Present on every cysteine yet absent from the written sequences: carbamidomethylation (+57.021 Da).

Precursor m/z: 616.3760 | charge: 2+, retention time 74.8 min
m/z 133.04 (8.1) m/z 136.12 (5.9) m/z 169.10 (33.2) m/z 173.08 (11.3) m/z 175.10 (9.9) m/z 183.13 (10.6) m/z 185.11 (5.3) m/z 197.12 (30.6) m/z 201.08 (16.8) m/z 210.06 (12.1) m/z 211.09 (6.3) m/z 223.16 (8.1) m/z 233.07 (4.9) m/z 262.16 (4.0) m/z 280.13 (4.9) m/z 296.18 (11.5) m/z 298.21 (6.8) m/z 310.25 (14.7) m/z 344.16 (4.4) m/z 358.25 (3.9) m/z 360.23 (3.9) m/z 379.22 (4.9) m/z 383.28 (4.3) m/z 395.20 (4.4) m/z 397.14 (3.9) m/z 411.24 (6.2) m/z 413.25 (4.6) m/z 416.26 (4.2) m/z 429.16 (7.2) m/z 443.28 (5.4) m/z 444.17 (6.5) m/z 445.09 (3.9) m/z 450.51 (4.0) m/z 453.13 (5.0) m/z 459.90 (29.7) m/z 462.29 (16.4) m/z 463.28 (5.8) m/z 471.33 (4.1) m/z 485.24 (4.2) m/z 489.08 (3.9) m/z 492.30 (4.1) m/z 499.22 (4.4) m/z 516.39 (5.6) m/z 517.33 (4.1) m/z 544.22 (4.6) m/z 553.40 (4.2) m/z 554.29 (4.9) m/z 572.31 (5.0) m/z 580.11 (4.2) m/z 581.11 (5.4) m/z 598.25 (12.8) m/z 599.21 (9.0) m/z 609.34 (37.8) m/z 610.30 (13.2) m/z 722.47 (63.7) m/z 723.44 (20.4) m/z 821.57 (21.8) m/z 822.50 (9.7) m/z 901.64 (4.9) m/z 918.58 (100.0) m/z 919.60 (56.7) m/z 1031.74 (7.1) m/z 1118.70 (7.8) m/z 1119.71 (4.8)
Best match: LSLPVLFSLSR (prob. 99%)
Modified residues: none; Formula: C58H98N14O15; Precursor error: +3.1 ppm; Backbone bonds with an ion: 9 of 10; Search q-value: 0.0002; Protein match: Trypanosoma Tc-38 (p38) protein domain-containing protein (Tb11.02.5740, Q384N1); Location: 304-314; Protein's organism: Trypanosoma brucei; Measured neutral mass: 1230.737 Da
Matched peaks:
- 175.10: y1
- 262.16: y2
- 462.29: y4
- 609.34: y5
- 722.47: y6
- 821.57: y7
- 918.58: y8
- 459.90: y8++
- 1031.74: y9
- 516.39: y9++
- 1118.70: y10
- 201.08: b2
- 358.25: y3-NH3
- 901.64: y8-NH3
- 183.13: b2-H2O
- 296.18: b3-H2O
- 492.30: b5-H2O
- 173.08: a2
- 383.28: a4
- 463.28: y4 M+1
- 610.30: y5 M+1
- 723.44: y6 M+1
- 822.50: y7 M+1
- 919.60: y8 M+1
- 1119.71: y10 M+1

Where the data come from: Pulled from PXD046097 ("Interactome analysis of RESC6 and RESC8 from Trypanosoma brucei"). Biological source: Trypanosoma brucei. Sample details: strain: procyclic form 29-13; material: mitochondrial extract; extract: streptavidin pulldown of biotinylated proteins; genotype: RESC6-TurboID, RESC14 RNAi. The protease here was trypsin. Note that the data were acquired on Orbitrap Fusion Lumos with HCD fragmentation. Fragment tolerance: 0.5 m/z.